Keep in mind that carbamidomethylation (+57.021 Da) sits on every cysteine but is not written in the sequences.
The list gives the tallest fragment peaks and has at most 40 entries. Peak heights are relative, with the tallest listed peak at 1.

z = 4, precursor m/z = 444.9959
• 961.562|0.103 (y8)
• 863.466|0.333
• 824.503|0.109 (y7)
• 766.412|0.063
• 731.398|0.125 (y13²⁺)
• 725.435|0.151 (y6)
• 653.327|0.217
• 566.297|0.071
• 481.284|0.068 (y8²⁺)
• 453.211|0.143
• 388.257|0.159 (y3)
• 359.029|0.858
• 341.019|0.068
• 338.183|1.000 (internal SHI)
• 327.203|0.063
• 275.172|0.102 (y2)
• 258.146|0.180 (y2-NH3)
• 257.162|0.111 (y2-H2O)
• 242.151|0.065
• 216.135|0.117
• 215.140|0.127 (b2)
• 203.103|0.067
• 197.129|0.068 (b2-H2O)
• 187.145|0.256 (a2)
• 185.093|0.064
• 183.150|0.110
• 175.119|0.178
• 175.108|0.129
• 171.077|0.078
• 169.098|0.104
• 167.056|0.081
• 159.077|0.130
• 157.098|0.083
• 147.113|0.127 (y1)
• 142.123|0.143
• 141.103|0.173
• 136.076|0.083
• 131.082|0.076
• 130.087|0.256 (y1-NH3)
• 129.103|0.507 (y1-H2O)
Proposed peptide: ITTGSENLHVSHILQK
Certainty: very high
Lower-ranked matches: nothing close
Formula: C77H129N23O25
Residues the ladder does not order: I1-T2, G4-L8, S11-I13

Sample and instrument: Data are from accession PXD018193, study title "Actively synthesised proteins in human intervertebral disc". The analysed material came from Homo sapiens. Conditions of this sample: material: nucleus pulposus; treatment: ex vivo explant culture with heavy arginine and lysine in hypoxia (1% oxygen); time: 7 days; medium: arginine- and lysine-free alpha-MEM with 10% dialysed FBS, Arg6 and Lys4. Digestion protease: trypsin. Mass spectrometer: Orbitrap Fusion Lumos. Fragmentation method: HCD.